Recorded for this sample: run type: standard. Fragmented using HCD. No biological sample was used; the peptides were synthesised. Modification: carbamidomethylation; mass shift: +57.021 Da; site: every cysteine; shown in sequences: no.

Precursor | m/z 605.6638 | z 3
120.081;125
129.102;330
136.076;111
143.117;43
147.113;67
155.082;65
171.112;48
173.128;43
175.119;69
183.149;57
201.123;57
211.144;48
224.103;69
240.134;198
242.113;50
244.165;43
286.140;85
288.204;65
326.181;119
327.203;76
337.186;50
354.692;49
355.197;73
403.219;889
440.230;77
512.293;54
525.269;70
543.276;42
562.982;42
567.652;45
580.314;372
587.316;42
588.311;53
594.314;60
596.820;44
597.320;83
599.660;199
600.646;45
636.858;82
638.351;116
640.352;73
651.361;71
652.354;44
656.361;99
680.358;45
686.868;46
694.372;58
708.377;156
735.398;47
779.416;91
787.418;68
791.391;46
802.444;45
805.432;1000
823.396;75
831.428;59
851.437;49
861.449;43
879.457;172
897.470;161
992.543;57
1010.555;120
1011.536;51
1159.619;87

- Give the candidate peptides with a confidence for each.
  EKGLDLPGSIPGPHELR (99%)

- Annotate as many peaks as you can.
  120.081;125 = unassigned
129.102;330 = unassigned
136.076;111 = unassigned
143.117;43 = internal-GL-CO
147.113;67 = unassigned
155.082;65 = internal-PG
171.112;48 = internal-GL
173.128;43 = internal-SI-CO
175.119;69 = y1+
183.149;57 = internal-LP-CO
201.123;57 = internal-SI
211.144;48 = internal-LP
224.103;69 = internal-PGS-H2O
240.134;198 = b2-H2O+
242.113;50 = internal-PGS
244.165;43 = unassigned
286.140;85 = internal-GLD
288.204;65 = y2+
326.181;119 = y5++
327.203;76 = unassigned
337.186;50 = unassigned
354.692;49 = y6++
355.197;73 = internal-LPGS
403.219;889 = y7++
440.230;77 = b9-H2O++
512.293;54 = unassigned
525.269;70 = b5-H2O+
543.276;42 = b5+
562.982;42 = unassigned
567.652;45 = unassigned
580.314;372 = y11++
587.316;42 = unassigned
588.311;53 = unassigned
594.314;60 = unassigned
596.820;44 = unassigned
597.320;83 = unassigned
599.660;199 = prec-H2O+++
600.646;45 = unassigned
636.858;82 = y12++
638.351;116 = b6-H2O+
640.352;73 = unassigned
651.361;71 = y5+
652.354;44 = unassigned
656.361;99 = b6+
680.358;45 = unassigned
686.868;46 = unassigned
694.372;58 = y13++
708.377;156 = y6+
735.398;47 = b7-H2O+
779.416;91 = y15++
787.418;68 = y7-H2O+
791.391;46 = unassigned
802.444;45 = unassigned
805.432;1000 = y7+
823.396;75 = unassigned
831.428;59 = unassigned
851.437;49 = unassigned
861.449;43 = unassigned
879.457;172 = b9-H2O+
897.470;161 = b9+
992.543;57 = b10-H2O+
1010.555;120 = b10+
1011.536;51 = unassigned
1159.619;87 = y11+

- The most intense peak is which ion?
  mz=805.432; ion=y7+; description=the last 7 residues (PGPHELR), charge 1+

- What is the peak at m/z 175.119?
  That's y1+ at m/z 175.119, in other words the last residue (R), charge 1+.

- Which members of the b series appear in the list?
  b5, b6, b9 and b10.

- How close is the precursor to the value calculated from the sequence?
  Computed m/z 605.6635, giving +0.5 ppm error.